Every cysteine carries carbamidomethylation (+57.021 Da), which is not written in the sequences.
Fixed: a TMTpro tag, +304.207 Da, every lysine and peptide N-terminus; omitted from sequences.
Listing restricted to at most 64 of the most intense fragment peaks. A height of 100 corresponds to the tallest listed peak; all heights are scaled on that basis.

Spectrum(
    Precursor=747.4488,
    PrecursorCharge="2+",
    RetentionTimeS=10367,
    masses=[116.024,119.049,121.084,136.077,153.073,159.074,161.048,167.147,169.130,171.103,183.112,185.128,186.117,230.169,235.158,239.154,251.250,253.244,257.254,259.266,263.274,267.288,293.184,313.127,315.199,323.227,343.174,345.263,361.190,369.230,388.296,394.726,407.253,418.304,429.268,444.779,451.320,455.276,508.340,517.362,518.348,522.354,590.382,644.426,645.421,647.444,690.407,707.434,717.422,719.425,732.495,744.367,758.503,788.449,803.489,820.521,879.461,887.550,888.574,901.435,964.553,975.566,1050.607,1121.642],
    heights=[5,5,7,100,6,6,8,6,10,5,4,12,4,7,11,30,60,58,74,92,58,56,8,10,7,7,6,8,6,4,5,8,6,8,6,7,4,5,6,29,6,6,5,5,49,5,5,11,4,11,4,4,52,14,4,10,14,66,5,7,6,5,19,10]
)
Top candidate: LVQIEYALAAV
Assignment confidence: secure
PTMs: only the fixed ones | Chemical formula: C64[13C]7H117N13[15N]2O19 | Theoretical neutral mass: 1492.8826 Da | Bonds covered: 6 of 10 | Observed mass: 1492.883 Da | Peptide ends: one end was not made by the enzyme
Fragment matches: b(2)+ +LV = 517.362, b(3)+ +Q = 645.421, b(4)+ +I = 758.503, b(5)+ +E = 887.550, b(6)+ +Y = 1050.607, b(7)+ +A = 1121.642, imm(Y) = 136.077

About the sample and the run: Sampled organism(s): Cricetulus griseus. Experimental condition: run type: fraction series; strain: CHO-K1 GS; material: cells; extract: tryptic peptides, high pH reversed-phase fraction; fraction: fraction 3. Peptides were generated by digestion with trypsin. MS used: timsTOF Pro.